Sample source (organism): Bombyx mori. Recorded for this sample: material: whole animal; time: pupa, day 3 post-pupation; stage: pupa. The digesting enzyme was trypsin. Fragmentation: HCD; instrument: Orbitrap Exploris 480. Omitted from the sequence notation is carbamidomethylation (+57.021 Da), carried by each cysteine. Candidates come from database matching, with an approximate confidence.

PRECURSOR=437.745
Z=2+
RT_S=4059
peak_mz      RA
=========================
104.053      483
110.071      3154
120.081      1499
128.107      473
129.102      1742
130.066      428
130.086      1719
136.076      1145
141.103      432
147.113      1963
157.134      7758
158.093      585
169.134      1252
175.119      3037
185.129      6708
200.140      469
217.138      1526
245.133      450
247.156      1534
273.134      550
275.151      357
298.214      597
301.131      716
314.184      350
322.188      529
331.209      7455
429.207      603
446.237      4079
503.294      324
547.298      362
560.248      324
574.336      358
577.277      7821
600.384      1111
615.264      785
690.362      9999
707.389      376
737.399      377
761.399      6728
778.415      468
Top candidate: IALMQNGK
Match confidence: very strong, 98%
PTMs: none; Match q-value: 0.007; Precursor neutral mass: 873.475 Da; Stretches of unproven order: Q5-G7
Marked peaks:
104.053 imm(M)
129.102 y1-H2O+
130.086 y1-NH3+
147.113 y1+
157.134 a2+
185.129 b2+
217.138 LM-CO internal
245.133 LM internal
298.214 b3+
429.207 y4-NH3+
446.237 y4+
560.248 y5-NH3+
577.277 y5+
690.362 y6+
761.399 y7+